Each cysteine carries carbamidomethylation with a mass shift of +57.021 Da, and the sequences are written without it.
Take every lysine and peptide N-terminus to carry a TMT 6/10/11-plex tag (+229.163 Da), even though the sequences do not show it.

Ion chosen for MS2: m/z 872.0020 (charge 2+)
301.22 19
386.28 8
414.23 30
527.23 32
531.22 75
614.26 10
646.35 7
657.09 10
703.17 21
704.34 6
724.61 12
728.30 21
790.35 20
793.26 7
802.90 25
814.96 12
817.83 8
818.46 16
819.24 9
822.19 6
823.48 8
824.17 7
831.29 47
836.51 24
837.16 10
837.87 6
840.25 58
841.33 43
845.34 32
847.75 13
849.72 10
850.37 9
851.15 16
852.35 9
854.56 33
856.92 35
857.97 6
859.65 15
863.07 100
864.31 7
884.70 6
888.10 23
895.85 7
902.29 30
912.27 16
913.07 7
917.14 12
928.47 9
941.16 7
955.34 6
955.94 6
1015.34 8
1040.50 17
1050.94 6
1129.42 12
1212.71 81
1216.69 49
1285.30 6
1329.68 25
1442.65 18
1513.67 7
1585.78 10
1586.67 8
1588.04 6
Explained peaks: 863.07 -> p-18^2, 1212.71 -> b(10), 531.22 -> y(5), 1216.69 -> y(12), 831.29 -> y(8), 527.23 -> b(3), 414.23 -> b(2), 902.29 -> y(9), 1329.68 -> y(13), 703.17 -> y(7), 728.30 -> b(5), 301.22 -> b(1), 1442.65 -> y(14), 1040.50 -> b(8), 912.27 -> b(7), 1129.42 -> y(11), 614.26 -> b(4), 386.28 -> a(2), 1015.34 -> y(10), 823.48 -> b(6)-18, 913.07 -> b(7) M+1, 646.35 -> y(6), 704.34 -> y(7) M+1
Sequence: ALLSNLAQGDTLAAR [high]
Modified residues: only the fixed ones | Theoretical neutral mass: 1741.9889 Da | Precursor error: +0.3 ppm | Cleavages seen: 10 of 14 | Species: Mus musculus | Termini: one end was not made by the enzyme | Order not fixed by the main ion series: T11-R15

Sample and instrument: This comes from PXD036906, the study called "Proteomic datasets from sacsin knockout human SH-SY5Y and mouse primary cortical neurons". Species: Mus musculus. The peptides come from proteins digested with trypsin. Dissociation method: CID. Fragments were measured at unit resolution, so match them within 0.5 m/z.